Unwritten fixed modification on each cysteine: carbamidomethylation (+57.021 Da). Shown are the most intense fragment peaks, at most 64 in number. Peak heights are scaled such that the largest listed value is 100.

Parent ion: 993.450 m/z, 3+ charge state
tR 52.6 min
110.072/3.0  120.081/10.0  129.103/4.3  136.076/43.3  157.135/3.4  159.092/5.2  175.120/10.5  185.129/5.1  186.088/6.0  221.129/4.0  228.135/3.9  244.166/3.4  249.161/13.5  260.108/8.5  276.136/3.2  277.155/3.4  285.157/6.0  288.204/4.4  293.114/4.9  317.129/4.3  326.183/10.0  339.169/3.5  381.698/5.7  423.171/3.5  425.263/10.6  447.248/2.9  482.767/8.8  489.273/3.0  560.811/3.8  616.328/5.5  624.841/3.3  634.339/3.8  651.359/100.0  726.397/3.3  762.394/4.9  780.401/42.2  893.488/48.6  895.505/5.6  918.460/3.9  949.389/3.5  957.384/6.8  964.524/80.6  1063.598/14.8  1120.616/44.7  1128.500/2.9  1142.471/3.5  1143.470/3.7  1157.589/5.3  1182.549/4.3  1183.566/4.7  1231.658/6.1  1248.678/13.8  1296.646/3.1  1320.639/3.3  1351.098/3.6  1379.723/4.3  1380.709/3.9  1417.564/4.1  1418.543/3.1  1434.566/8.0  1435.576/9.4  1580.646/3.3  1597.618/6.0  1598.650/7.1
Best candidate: YCTFQNGLCYEYMQGVALEPEHIR
Reliability: fairly confident
Formula: C131H192N34O40S3 | Share of listed intensity explained: 79% | Backbone bonds with an ion: 11 of 23 | Species: Homo sapiens | Precursor neutral mass: 2977.328 Da
Annotated peaks: {"imm H": 110.072, "imm F": 120.081, "imm Y": 136.076, "int. AL-CO": 157.135, "y1": 175.120, "int. AL": 185.129, "int. QG": 186.088, "int. GVA": 228.135, "int. MQ": 260.108, "int. FQ": 276.136, "int. NGL": 285.157, "y2": 288.204, "int. YE": 293.114, "int. MQG": 317.129, "y5++": 326.183, "y6-H2O++": 381.698, "int. YMQ": 423.171, "y3": 425.263, "y7++": 447.248, "y8++": 482.767, "y10++": 560.811, "y11-NH3++": 616.328, "y11++": 624.841, "y5-NH3": 634.339, "y5": 651.359, "y6-H2O": 762.394, "y6": 780.401, "y7": 893.488, "y8": 964.524, "y9": 1063.598, "y10": 1120.616, "y11-NH3": 1231.658, "y11": 1248.678, "y12": 1379.723}

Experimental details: Sample origin: Homo sapiens. Fragment ions were generated by HCD.